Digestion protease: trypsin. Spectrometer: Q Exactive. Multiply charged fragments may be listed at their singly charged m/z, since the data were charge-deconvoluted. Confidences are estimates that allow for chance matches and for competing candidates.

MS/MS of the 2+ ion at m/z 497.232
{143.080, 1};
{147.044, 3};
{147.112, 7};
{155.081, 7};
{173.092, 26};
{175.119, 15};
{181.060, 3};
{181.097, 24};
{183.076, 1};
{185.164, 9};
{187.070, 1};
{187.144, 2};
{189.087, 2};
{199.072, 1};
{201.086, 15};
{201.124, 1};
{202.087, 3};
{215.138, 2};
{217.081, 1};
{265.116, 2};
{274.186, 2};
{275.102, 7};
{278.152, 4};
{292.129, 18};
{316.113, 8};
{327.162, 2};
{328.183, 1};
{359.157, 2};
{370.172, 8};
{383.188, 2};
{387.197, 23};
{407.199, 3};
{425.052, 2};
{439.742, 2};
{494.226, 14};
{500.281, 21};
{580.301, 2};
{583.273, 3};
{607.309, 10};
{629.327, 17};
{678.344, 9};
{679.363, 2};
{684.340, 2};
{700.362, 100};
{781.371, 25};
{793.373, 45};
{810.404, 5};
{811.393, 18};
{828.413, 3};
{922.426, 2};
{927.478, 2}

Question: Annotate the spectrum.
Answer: 147.11 = y1 +K, 278.15 = y2 +M, 407.20 = y3 +E, 494.23 = y4 +S, 607.31 = y5 +L, 678.34 = y6 +A, 793.37 = y7 +D, 201.09 = b2 +AE, 316.11 = b3 +D, 183.08 = b2-H2O, 173.09 = a2, 202.09 = b2 M+1

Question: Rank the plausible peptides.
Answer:
1. AEDALSEMK	near certain, 99%